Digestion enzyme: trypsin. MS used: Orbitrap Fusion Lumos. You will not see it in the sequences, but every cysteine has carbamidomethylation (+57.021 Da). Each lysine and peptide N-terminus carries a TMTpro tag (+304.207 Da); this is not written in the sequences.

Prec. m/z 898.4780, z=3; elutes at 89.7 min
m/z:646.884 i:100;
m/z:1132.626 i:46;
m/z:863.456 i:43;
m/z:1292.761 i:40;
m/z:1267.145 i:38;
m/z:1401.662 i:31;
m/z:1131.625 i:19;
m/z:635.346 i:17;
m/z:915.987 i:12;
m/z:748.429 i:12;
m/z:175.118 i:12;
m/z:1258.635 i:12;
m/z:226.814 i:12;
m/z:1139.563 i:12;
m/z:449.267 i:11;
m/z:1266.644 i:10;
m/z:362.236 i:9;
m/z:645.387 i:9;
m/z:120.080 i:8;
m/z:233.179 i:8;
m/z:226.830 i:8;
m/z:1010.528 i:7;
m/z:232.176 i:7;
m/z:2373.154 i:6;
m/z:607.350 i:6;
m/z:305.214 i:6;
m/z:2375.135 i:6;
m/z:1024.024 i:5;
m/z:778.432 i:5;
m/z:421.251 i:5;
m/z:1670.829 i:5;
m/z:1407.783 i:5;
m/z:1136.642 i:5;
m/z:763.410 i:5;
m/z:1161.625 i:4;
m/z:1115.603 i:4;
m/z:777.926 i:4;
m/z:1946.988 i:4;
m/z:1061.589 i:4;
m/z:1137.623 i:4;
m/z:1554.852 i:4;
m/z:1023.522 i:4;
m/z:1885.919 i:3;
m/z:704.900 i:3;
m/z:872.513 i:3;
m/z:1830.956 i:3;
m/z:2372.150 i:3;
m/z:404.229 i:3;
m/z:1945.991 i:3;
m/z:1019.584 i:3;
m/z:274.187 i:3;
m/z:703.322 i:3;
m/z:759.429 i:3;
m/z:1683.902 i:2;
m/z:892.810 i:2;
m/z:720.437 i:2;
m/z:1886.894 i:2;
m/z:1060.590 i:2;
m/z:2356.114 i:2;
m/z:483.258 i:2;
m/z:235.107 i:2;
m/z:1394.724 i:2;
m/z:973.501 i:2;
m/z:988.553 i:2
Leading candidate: GSWLDFEFDPKDNLFVR (confidence 99%)
Elemental formula: C114[13C]14H187N25[15N]4O34; Error: -0.9 ppm; Matched intensity: 64%; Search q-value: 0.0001; Order not fixed by the main ion series: P10-K11, N13-L14
Matched peaks: {"y1 +R": 175.118, "y2 +V": 274.187, "y3 +F": 421.251, "y6 +DNL": 763.410, "y8 +PK": 1292.761, "y8++": 646.884, "y9 +D": 1407.783, "y10 +F": 1554.852, "y10++": 777.926, "y11 +E": 1683.902, "y12 +F": 1830.956, "y12++": 915.987, "y13 +D": 1945.991, "y13++": 973.501, "b1 +G": 362.236, "b2 +S": 449.267, "b3 +W": 635.346, "b4 +L": 748.429, "b5 +D": 863.456, "b6 +F": 1010.528, "b7 +E": 1139.563, "b9 +FD": 1401.662, "b12++ +PKD": 1023.522, "y3-NH3": 404.229, "a3": 607.350, "a4": 720.437, "precursor-NH3+++": 892.810, "int. DPK": 645.387, "int. PKDN": 759.429, "int. PKDNL": 872.513, "int. PKDNLF": 1019.584, "F immonium": 120.080, "cleaved tag": 305.214, "y10++ 13C": 778.432, "b12++ 13C": 1024.024, "y13 13C": 1946.988}